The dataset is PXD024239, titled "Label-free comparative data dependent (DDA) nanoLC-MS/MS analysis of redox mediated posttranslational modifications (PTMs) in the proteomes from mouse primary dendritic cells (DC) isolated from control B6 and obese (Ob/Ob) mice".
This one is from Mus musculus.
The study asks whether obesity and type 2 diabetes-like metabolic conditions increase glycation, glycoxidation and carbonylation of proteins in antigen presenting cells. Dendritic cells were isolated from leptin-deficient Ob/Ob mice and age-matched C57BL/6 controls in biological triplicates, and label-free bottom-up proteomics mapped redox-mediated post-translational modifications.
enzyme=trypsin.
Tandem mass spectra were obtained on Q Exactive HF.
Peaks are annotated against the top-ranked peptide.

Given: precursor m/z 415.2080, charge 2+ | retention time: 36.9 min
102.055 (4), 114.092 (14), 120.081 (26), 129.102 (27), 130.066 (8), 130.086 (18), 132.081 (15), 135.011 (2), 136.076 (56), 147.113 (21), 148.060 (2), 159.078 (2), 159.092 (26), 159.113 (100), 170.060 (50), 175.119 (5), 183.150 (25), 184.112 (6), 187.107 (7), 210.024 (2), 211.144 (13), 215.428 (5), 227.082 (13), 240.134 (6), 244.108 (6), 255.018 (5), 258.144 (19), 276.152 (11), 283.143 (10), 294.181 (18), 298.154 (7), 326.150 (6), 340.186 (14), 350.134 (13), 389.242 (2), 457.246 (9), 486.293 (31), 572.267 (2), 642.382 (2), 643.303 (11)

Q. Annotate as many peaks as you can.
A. 147.113 y1 +K, 294.181 y2 +F, 457.246 y3 +Y, 572.267 y4 +D, 643.303 y5 +A, 187.107 b2 +SV, 258.144 b3 +A, 129.102 y1-H2O, 130.086 y1-NH3, 240.134 b3-H2O, 159.113 a2, 350.134 ADY internal, 120.081 F immonium, 136.076 Y immonium

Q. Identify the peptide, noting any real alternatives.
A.
1. SVADYFK 0.98

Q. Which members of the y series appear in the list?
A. y1, y2, y3, y4 and y5.

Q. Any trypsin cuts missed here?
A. Missed sites: 0.

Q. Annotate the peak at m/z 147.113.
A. m/z: 147.113 | Ion: y1 | Description: the last residue (K), charge 1+

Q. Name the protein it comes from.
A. RNA-binding protein FUS (Fus, P56959), residues 293 to 299 (other genes whose proteins hold it: 1).